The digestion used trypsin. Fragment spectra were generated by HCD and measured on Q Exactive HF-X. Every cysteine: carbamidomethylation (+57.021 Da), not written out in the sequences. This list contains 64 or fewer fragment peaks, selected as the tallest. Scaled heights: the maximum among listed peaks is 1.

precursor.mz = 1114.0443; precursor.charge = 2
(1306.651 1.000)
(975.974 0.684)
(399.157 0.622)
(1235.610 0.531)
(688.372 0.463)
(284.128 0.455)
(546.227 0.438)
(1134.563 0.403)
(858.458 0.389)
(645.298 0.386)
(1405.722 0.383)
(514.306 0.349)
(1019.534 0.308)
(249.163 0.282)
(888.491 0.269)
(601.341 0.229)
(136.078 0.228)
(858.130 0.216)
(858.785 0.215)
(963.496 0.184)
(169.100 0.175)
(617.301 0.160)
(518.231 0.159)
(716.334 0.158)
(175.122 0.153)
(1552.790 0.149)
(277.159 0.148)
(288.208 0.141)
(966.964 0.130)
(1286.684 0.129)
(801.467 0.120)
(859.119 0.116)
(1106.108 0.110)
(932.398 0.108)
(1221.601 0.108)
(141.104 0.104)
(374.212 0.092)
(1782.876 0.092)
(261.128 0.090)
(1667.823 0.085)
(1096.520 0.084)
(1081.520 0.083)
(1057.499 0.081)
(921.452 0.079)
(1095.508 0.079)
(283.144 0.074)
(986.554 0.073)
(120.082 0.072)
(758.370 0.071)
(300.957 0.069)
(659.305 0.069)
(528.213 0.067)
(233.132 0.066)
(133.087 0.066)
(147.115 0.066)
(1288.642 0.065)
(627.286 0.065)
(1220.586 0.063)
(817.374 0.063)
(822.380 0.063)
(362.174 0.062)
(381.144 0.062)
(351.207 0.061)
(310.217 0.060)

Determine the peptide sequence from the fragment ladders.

From precursor m/z 1114.0443 and charge 2+, the neutral mass comes to 2226.074 Da.

y ions in order from the C-terminus, measured from water plus a proton (19.018):
y1 175.122: +156.104 = R
y2 288.208: +113.086 = L/I
y4 514.306: +226.098 = possibly E + P
y5 601.341: +87.035 = S
y6 688.372: +87.031 = S
y8 888.491: +200.119 = possibly L/I + S, or T + V
y9 1019.534: +131.043 = M
y10 1134.563: +115.029 = D
y11 1235.610: +101.047 = T
y12 1306.651: +71.041 = A
y13 1405.722: +99.071 = V
y14 1552.790: +147.068 = F
y15 1667.823: +115.033 = D
From the final y ion to the full peptide (MH+): 559.26 = unidentified residues

The b ladder begins at 1.007 (a proton) and is read from the N-terminus:
b2 277.159: +276.152 = possibly L/I + Y
b3 374.212: +97.053 = P
b ion 822.380: +448.168 = unidentified residues
b ion 921.452: +99.072 = V

Given the precursor mass, the b ion at 374.212 and the y ion at 1667.823 break bonds that are 186.05 apart: possibly A + D, or E + G

These steps get as far as [276.152 Da]P[186.05 Da]DFVATDM[200.119 Da]SS[226.098 Da]LR, leaving the gaps open. L stands for leucine or isoleucine, which have the same mass.

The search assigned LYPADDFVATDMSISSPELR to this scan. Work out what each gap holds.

276.152 = LY (calculated 276.147)
186.05 = AD (calculated 186.064)
200.119 = SI (calculated 200.116)
226.098 = PE (calculated 226.095)
Calculated mass 2226.051 Da; observed 2226.074 Da.

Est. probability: 90%
Labelled peaks:
* 175.122 = y_1
* 288.208 = y_2
* 514.306 = y_4
* 601.341 = y_5
* 688.372 = y_6
* 888.491 = y_8
* 1019.534 = y_9
* 1134.563 = y_10
* 1235.610 = y_11
* 1306.651 = y_12
* 1405.722 = y_13
* 1552.790 = y_14
* 1667.823 = y_15
* 975.974 = y_18 2+
* 1057.499 = y_19 2+
* 277.159 = b_2
* 374.212 = b_3
* 822.380 = b_7
* 921.452 = b_8
* 1288.642 = y_12-H2O
* 966.964 = y_18-H2O 2+
* 249.163 = a_2
* 141.104 = PA-CO internal
* 169.100 = PA internal
* 233.132 = YP-CO internal
* 261.128 = YP internal
* 284.128 = PAD internal
* 362.174 = DFV internal
* 399.157 = PADD internal
* 546.227 = PADDF internal
* 645.298 = PADDFV internal
* 120.082 = F immonium
* 136.078 = Y immonium